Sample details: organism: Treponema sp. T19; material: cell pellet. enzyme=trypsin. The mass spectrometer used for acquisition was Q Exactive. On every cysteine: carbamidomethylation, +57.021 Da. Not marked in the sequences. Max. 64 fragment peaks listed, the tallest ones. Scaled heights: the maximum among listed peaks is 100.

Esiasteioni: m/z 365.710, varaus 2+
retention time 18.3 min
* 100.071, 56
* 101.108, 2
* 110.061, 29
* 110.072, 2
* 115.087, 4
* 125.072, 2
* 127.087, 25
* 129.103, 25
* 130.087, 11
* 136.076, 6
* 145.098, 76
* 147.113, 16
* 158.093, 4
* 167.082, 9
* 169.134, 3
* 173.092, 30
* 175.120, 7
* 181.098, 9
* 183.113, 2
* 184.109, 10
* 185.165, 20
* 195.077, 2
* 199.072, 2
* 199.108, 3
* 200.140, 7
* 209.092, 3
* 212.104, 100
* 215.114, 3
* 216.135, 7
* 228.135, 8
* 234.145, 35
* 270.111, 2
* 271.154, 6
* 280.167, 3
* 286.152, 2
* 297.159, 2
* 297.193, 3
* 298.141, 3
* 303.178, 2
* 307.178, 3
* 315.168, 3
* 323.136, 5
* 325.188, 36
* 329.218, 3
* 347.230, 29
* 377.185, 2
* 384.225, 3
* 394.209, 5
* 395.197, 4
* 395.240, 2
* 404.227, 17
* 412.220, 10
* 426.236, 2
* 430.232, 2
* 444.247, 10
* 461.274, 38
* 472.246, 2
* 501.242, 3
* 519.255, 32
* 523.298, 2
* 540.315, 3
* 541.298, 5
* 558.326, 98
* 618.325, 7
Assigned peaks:
558.33	y5
145.10	a2
461.27	y4
173.09	b2
129.10	y1-H2O
147.11	y1
130.09	y1-NH3
444.25	y4-NH3
412.22	internal-PKEG
271.15	y5-NH3²⁺
541.30	y5-NH3
315.17	y3-H2O
297.19	internal-APK
540.32	y5-H2O
101.11	K immonium
426.24	internal-APKE
Proposed peptide: TAPKEGK (0.75)
Observed mass: 729.405 Da
Looks chimeric with: LVDTAGR, 2+, precursor 366.21. Ions: y1 175.12, y3 303.18, y4 404.23, y5 519.26, y6 618.33